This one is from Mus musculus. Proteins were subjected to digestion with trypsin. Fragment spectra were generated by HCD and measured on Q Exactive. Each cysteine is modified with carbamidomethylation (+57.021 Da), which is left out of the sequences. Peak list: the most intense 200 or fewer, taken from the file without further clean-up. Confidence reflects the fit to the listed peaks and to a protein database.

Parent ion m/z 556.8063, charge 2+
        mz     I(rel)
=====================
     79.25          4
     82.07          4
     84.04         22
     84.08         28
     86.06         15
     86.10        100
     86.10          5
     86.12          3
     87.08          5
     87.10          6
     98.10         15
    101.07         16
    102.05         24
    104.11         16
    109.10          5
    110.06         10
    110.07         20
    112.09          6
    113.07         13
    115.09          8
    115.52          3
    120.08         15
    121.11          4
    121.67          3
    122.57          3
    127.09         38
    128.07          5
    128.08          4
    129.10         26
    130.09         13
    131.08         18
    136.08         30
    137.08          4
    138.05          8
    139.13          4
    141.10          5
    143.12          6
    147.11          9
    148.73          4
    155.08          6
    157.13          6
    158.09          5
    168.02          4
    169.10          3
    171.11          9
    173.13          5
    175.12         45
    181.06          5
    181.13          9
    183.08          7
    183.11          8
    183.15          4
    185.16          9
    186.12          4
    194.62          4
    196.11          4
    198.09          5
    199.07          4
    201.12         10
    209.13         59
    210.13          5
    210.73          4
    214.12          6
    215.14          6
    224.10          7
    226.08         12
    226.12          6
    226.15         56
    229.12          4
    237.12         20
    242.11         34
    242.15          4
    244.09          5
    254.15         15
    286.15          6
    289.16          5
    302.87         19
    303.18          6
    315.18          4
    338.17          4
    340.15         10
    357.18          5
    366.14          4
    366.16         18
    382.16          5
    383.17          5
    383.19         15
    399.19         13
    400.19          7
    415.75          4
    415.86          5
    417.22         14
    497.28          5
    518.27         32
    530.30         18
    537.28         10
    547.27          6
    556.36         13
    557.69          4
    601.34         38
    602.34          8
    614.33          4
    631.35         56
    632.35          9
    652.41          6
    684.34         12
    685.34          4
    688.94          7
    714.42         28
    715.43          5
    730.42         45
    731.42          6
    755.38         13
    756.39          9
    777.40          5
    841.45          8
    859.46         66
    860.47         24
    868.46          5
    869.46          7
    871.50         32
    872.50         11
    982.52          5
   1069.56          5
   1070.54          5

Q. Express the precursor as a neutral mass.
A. M = (m/z − 1.00728) × 2 = 1111.598 Da.

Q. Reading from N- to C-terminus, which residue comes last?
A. That is arginine (R).

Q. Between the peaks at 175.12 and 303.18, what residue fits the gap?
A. That is a gap of 128.06, so it matches glutamine (Q) (residue mass 128.06).

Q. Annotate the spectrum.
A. 84.04 (imm. E-18), 86.10 (imm. L/I), 101.07 (imm. Q), 102.05 (imm. E), 112.09 (imm. R-17), 127.09 (a(1)), 155.08 (b(1)), 158.09 (y(1)-17), 175.12 (y(1)), 226.15 (a(2)), 237.12 (b(2)-17), 254.15 (b(2)), 286.15 (y(2)-17), 303.18 (y(2)), 366.16 (b(3)-17), 383.19 (b(3)), 417.22 (y(3)), 518.27 (y(4)), 614.33 (y(5)-17), 631.35 (y(5)), 632.35 (y(5)+i), 730.42 (y(6)), 731.42 (y(6)+i), 841.45 (y(7)-18), 859.46 (y(7)), 860.47 (y(7)+i)

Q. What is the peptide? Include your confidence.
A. [Delta:H(2)C(2)]-QVEVLTNQR, 0.85

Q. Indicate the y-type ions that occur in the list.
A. y1, y2, y3, y4, y5, y6 and y7.

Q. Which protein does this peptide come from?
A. Desmin (Des, P31001), residues 164 to 172.

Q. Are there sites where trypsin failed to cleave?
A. It has none.

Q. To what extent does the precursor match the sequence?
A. Calculation gives m/z 556.8066, hence an error of -0.5 ppm.